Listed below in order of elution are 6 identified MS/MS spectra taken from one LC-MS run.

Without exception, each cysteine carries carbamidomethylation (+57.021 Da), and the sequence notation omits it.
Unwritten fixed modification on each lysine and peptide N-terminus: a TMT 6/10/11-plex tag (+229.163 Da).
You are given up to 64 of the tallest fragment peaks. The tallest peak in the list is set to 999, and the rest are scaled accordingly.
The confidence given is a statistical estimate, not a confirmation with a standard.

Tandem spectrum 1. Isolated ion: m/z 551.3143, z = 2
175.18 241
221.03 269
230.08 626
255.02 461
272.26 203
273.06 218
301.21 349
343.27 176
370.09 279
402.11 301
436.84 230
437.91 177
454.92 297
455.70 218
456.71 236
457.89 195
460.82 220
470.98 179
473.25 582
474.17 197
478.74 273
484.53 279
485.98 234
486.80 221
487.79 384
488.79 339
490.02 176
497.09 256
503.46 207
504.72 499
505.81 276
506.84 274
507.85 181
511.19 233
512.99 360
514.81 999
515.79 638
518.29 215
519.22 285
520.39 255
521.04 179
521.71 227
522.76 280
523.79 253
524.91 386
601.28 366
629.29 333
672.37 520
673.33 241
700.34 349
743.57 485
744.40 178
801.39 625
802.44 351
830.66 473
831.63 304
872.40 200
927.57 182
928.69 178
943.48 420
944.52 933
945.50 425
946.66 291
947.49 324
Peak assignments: 175.18: y1, 272.26: y2, 301.21: b1, 402.11: b2, 473.25: b3, 474.17: b3 isotope, 601.28: b5, 629.29: y7, 672.37: b6, 673.33: b6 isotope, 700.34: y8, 801.39: y9, 802.44: y9 isotope, 927.57: b9
Top candidate: ATAAGAASPR (prob. 0.99)
Molecular formula: C43[13C]4H81N14[15N]O15
Mass error: -0.1 ppm
Bonds covered: 7 of 9
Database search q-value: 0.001
Precursor neutral mass: 1100.614 Da

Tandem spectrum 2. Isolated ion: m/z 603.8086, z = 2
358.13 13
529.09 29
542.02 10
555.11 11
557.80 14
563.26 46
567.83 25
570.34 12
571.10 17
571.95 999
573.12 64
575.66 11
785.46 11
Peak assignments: none
Top candidate: QM[Oxidation]ELNNGR (prob. 0.90)
Molecular formula: C45[13C]4H84N15[15N]O17S
Mass error: +0.1 ppm
Bonds covered: 0 of 7
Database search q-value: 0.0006
Precursor neutral mass: 1205.603 Da

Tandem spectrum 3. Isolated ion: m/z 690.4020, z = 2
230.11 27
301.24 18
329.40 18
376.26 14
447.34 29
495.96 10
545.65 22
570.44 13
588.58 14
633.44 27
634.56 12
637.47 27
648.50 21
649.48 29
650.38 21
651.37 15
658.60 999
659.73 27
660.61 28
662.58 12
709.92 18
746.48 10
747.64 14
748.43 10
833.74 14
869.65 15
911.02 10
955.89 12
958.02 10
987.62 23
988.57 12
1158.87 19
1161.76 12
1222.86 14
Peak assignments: 447.34: y2, 633.44: y4, 987.62: b8-17, 988.57: b8-17 isotope
Top candidate: VM[Oxidation]ASLGEAK (prob. 0.90)
Molecular formula: C54[13C]8H108N12[15N]2O18S
Mass error: -0.1 ppm
Bonds covered: 2 of 8
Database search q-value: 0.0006
Precursor neutral mass: 1378.789 Da

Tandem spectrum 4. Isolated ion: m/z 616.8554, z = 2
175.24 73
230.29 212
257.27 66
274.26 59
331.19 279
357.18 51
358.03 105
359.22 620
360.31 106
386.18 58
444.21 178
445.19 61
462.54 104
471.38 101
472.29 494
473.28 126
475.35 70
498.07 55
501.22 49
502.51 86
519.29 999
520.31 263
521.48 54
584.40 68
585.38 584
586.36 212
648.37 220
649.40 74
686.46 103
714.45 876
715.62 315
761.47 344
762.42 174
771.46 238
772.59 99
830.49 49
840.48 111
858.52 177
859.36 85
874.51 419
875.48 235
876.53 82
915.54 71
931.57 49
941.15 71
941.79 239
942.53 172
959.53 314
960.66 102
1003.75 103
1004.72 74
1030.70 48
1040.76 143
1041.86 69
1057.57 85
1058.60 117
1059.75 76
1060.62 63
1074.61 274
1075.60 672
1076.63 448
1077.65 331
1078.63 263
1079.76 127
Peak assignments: 175.24: y1, 257.27: y2-17, 274.26: y2, 331.19: a1, 357.18: y3-18, 359.22: b1, 360.31: b1 isotope, 444.21: a2 or y4-18, 472.29: b2, 473.28: b2 isotope, 501.22: y5-18, 519.29: y5, 520.31: y5 isotope, 585.38: b3, 586.36: b3 isotope, 648.37: y6, 649.40: y6 isotope, 686.46: a4, 714.45: b4, 715.62: b4 isotope, 761.47: y7, 762.42: y7 isotope, 771.46: b5, 772.59: b5 isotope, 830.49: a6, 840.48: b6-18, 858.52: b6, 859.36: b6 isotope, 874.51: y8, 875.48: y8 isotope, 931.57: a7, 959.53: b7, 960.66: b7 isotope, 1030.70: a8, 1058.60: b8, 1059.75: b8 isotope
Top candidate: EILEGSTVR (prob. 0.99)
Molecular formula: C50[13C]4H94N13[15N]O18
Mass error: -1.0 ppm
Bonds covered: 8 of 8
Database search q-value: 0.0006
Precursor neutral mass: 1231.696 Da

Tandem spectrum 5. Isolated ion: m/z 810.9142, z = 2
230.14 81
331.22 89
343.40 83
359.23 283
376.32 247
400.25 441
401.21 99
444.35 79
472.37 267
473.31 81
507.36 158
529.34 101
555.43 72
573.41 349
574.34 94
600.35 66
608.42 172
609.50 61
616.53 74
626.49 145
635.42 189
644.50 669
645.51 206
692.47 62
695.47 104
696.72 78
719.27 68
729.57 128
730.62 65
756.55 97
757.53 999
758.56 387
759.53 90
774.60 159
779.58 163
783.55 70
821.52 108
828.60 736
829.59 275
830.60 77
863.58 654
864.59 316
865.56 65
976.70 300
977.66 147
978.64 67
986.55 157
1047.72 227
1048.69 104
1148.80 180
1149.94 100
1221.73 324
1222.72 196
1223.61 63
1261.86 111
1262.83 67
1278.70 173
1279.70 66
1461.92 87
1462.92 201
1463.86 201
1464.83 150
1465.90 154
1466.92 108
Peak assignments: 343.40: b1 or y3, 400.25: y4, 401.21: y4 isotope, 635.42: b3, 692.47: b4, 783.55: y7-17, 821.52: b5, 986.55: y9, 1221.73: b8, 1222.72: b8 isotope, 1278.70: b9 or y11
Top candidate: IYEGEWVDGAPR (prob. 0.90)
Molecular formula: C71[13C]4H110N17[15N]O22
Mass error: -0.5 ppm
Bonds covered: 4 of 11
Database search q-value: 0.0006
Precursor neutral mass: 1619.814 Da

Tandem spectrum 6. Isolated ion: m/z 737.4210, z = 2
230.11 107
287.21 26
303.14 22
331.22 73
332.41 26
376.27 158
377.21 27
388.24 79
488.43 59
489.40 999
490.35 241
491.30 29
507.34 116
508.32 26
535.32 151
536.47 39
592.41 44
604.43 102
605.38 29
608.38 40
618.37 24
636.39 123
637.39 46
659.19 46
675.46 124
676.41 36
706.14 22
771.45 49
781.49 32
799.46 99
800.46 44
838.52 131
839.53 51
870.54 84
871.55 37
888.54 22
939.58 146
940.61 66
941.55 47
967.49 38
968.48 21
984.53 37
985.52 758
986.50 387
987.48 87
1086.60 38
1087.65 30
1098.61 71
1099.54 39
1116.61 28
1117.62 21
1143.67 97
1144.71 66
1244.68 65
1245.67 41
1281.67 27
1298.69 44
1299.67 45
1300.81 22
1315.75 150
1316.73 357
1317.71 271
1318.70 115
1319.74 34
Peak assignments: 331.22: b1, 376.27: y1, 377.21: y1 isotope, 388.24: b2, 489.40: y2, 490.35: y2 isotope, 507.34: a3, 535.32: b3, 536.47: b3 isotope, 604.43: y3, 605.38: y3 isotope, 608.38: a4, 618.37: b4-18, 636.39: b4, 637.39: b4 isotope, 675.46: y4, 676.41: y4 isotope, 771.45: a5, 781.49: b5-18, 799.46: b5, 800.46: b5 isotope, 838.52: y5, 839.53: y5 isotope, 870.54: b6, 871.55: b6 isotope, 939.58: y6, 940.61: y6 isotope, 967.49: b7-18, 968.48: b7-18 isotope, 985.52: b7, 986.50: b7 isotope, 1086.60: y7, 1087.65: y7 isotope, 1098.61: b8, 1099.54: b8 isotope, 1143.67: y8, 1144.71: y8 isotope
Top candidate: TGFTYADLK (prob. 0.99)
Molecular formula: C63[13C]8H110N12[15N]2O19
Mass error: -0.4 ppm
Bonds covered: 8 of 8
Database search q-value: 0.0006
Precursor neutral mass: 1472.827 Da

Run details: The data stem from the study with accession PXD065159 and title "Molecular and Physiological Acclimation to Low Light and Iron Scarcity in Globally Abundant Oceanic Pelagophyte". Sample source (organism): Pelagomonas calceolata. The study examines how the marine pelagophyte Pelagomonas calceolata acclimates to combined iron and light limitation. Cultures grown at high or low light and iron replete, deplete, or iron-resupplied were sampled at day and night for TMT-labelled proteomics, pooled into five TMT 10-plex sets with internal reference channels and fractionated by high-pH chromatography. The sample: strain: CCMP1756; material: cells; medium: Aquil synthetic seawater; mixed conditions: iron replete, deplete and resupply at high and low light, day and night, plus pooled reference; fraction: 4. The peptides result from digestion with trypsin. Peptides were fragmented with CID and the spectra were recorded on LTQ Orbitrap Velos. MS2 resolution: low (0.5 m/z tolerance).